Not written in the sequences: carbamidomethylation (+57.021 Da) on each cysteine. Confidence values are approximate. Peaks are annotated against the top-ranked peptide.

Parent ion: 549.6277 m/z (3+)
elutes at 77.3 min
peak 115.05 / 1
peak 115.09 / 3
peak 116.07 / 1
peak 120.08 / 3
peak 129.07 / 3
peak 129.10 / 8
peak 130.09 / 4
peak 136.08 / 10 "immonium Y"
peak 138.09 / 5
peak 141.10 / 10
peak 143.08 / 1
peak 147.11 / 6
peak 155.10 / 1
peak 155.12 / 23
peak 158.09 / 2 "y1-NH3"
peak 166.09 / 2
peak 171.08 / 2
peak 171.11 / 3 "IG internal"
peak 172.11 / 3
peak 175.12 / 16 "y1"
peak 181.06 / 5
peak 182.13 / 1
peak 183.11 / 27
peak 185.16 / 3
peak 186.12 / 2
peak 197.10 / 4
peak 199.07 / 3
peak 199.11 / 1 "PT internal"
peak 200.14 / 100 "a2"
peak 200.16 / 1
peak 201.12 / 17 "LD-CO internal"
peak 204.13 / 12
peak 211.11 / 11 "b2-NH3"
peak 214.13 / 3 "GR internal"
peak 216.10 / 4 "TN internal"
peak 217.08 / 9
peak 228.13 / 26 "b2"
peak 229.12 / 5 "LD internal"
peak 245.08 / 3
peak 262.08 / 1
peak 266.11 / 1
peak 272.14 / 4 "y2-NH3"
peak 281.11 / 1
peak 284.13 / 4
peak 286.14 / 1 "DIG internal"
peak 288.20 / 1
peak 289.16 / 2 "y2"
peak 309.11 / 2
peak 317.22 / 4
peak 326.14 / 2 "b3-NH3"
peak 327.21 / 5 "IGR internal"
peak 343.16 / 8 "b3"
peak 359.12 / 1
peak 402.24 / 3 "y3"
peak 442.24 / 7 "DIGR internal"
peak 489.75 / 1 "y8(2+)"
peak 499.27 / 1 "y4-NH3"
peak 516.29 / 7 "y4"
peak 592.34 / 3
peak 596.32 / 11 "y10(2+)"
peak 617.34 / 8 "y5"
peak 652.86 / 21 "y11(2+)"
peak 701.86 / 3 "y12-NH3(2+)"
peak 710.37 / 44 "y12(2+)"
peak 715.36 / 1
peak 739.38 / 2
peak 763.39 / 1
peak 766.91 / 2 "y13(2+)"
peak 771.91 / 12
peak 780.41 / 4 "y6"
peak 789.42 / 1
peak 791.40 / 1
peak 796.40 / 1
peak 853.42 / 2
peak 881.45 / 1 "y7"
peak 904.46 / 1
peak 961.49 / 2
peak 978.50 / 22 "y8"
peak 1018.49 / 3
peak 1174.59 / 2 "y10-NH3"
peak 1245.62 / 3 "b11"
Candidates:
* NLDIGRPTYTNLNR [0.99]
PTMs: none; Calculated mass: 1645.8536 Da; Share of listed intensity explained: 65%; Bond coverage: 12 of 13; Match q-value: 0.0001; Taxon: Taeniopygia guttata; Neutral mass: 1645.861 Da; Residues whose order the peaks leave open: G5-R6

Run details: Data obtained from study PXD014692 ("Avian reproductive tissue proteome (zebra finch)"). Sample: Taeniopygia guttata. Conditions of this sample: run type: fraction series; extract: RIPA buffer protein extract, SDS-PAGE in-gel tryptic digest. Peptides were generated by digestion with trypsin. Tandem mass spectra were obtained on Q Exactive by means of HCD fragmentation.